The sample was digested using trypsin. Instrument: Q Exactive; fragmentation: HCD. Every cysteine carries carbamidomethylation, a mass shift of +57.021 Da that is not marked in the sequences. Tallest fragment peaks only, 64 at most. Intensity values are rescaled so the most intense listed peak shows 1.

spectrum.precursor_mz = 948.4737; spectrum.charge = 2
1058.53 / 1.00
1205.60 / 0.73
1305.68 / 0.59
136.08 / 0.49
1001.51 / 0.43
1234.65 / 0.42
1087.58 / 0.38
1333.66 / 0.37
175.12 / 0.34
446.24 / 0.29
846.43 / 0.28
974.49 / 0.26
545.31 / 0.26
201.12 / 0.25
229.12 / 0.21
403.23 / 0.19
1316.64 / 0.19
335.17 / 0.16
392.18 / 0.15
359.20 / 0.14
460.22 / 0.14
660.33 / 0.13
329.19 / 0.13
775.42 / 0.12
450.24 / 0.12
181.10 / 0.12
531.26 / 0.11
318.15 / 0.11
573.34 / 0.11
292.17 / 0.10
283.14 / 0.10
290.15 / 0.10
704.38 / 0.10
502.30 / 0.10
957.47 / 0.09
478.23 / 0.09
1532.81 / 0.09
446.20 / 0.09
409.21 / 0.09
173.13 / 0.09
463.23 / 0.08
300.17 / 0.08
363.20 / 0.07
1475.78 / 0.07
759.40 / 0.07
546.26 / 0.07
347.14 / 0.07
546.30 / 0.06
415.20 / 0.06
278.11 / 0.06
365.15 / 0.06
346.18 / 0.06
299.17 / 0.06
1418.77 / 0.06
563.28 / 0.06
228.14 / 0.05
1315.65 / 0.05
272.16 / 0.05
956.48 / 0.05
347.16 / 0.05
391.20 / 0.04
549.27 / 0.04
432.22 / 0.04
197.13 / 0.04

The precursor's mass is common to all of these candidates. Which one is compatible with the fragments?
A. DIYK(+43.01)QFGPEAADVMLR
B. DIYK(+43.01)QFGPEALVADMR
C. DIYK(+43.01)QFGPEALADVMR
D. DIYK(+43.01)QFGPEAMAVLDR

DIYK(+43.01)QFGPEAMAVLDR, labeled D.

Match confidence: high, 90%
Ion assignments:
136.08	imm(Y)
175.12	y1+
201.12	a2+
229.12	b2+
290.15	y2+
300.17	int. K(+43.01)Q
335.17	int. YK(+43.01)
392.18	b3+
403.23	y3+
463.23	int. YK(+43.01)Q
502.30	y4+
546.26	b4-NH3+
563.28	b4+
573.34	y5+
704.38	y6+
775.42	y7+
1001.51	y9+
1058.53	y10+
1205.60	y11+
1315.65	y12-H2O+
1316.64	y12-NH3+
1333.66	y12+